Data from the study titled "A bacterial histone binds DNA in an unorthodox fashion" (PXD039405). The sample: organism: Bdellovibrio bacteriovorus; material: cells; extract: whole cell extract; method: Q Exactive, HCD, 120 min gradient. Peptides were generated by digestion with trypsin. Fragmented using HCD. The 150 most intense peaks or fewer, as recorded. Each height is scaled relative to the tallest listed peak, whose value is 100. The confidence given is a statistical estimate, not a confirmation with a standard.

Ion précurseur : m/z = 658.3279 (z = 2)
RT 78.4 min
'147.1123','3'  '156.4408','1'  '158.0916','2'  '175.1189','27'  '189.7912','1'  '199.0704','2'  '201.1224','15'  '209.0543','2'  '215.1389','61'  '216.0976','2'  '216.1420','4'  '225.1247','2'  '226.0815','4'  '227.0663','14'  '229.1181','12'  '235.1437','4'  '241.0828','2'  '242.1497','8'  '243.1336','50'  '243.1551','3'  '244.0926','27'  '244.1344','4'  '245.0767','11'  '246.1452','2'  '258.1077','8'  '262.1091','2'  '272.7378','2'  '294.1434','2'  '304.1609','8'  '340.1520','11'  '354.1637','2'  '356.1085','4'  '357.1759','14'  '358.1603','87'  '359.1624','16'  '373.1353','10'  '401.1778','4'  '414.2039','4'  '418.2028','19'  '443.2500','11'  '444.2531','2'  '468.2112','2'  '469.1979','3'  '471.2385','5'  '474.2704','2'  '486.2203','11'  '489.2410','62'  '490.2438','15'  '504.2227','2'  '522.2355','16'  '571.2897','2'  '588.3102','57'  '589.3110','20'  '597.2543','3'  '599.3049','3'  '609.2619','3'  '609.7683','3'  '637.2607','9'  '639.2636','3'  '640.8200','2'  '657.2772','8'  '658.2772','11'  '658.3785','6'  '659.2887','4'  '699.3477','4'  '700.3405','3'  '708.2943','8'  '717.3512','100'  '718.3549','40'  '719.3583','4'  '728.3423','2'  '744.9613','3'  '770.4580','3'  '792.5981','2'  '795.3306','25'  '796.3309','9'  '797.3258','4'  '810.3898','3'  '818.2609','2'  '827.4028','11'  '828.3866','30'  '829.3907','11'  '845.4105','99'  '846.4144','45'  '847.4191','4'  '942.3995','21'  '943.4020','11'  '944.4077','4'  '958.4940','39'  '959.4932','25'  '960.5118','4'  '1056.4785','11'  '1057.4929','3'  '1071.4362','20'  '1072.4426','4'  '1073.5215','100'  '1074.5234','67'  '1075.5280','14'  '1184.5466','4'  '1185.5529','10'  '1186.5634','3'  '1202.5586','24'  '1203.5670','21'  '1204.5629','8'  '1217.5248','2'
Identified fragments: y1 +R 175.1189, y2 +E 304.1609, y3 +N 418.2028, y4 +A 489.2410, y5 +V 588.3102, y6 +E 717.3512, y7 +Q 845.4105, y8 +L 958.4940, y9 +D 1073.5215, y10 +E 1202.5586, b2 +IE 243.1336, b3 +D 358.1603, b5 +LQ 599.3049, b6 +E 728.3423, y1-NH3 158.0916, y3-NH3 401.1778, y6-H2O 699.3477, y7-NH3 828.3866, y7-H2O^2+ 414.2039, y10-H2O 1184.5466, b2-H2O 225.1247, b3-H2O 340.1520, b7-NH3 810.3898, a2 215.1389, internal DL-CO 201.1224, internal NE-CO 216.0976, internal NE-H2O 226.0815, internal ED-H2O 227.0663, internal DL 229.1181, internal LQ 242.1497, internal NE 244.0926, internal ED 245.0767, internal QE 258.1077, internal DLQ 357.1759, internal EDLQ 486.2203, a2 iso1 216.1420, internal LQ iso1 243.1551, b2 iso1 244.1344, b3 iso1 359.1624, y4 iso1 490.2438, y5 iso1 589.3110, y6 iso1 718.3549, y6 iso2 719.3583, y7-NH3 iso1 829.3907, y7 iso1 846.4144, y7 iso2 847.4191, y8 iso1 959.4932, y9 iso1 1074.5234, y9 iso2 1075.5280, y10 iso1 1203.5670, y10 iso2 1204.5629
First choice: IEDLQEVANER [99%]
PTMs: none; Chemical formula: C54H90N16O22; Bond coverage: 10 of 10; Organism: Bdellovibrio bacteriovorus; Precursor neutral mass: 1314.641 Da; Order taken from the database: none